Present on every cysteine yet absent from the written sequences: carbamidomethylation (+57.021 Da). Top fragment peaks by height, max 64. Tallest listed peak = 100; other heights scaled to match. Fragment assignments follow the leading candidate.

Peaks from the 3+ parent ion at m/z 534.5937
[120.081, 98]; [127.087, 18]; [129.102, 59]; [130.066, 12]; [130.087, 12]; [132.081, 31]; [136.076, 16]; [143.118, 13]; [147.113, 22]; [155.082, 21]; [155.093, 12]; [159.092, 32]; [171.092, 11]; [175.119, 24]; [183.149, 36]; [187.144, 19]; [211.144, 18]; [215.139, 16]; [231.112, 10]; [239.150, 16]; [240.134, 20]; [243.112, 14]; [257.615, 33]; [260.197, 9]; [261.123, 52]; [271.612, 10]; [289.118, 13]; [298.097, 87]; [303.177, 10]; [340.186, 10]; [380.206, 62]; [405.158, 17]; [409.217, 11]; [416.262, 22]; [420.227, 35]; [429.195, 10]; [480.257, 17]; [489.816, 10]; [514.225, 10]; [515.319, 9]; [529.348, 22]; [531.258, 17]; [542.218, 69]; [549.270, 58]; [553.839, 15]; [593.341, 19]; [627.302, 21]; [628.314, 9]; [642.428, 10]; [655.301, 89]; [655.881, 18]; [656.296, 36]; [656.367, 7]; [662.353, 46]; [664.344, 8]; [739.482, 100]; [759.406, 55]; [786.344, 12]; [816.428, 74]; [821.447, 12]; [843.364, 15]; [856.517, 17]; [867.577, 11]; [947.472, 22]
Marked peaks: {"147.113": "y1 +K", "260.197": "y2 +L", "420.227": "y3 +C", "549.270": "y4 +E", "662.353": "y5 +I", "759.406": "y6 +P", "380.206": "y6^2", "816.428": "y7 +G", "947.472": "y8 +M", "298.097": "b2 +HC", "542.218": "b4 +PF", "271.612": "b4^2", "655.301": "b5 +L", "786.344": "b6 +M", "843.364": "b7 +G", "129.102": "y1-18", "130.087": "y1-17", "531.258": "y4-18", "514.225": "a4", "627.302": "a5", "127.087": "internal-GP-28", "155.082": "internal-GP", "183.149": "internal-PI-28", "211.144": "internal-PI", "340.186": "internal-PIE", "405.158": "internal-CPF", "120.081": "imm(F)"}
Matches:
1. HCPFLMGPIECLK, almost certain, 99%
Modifications: only the fixed ones | Chemical formula: C71H112N18O18S3 | Theoretical neutral mass: 1600.7564 Da | Precursor mass error: +1.8 ppm | Bonds covered: 10 of 12 | Organism: Homo sapiens | Order taken from the database: H1-C2, P3-F4

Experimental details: The sample material stems from Homo sapiens. Sample conditions: material: peripheral blood mononuclear cell nuclear extract; treatment: none (nuclear proteome); extract: nuclear extract, FASP digest; method: label-free, UPS2 spike-in. The spectra were recorded with HCD fragmentation.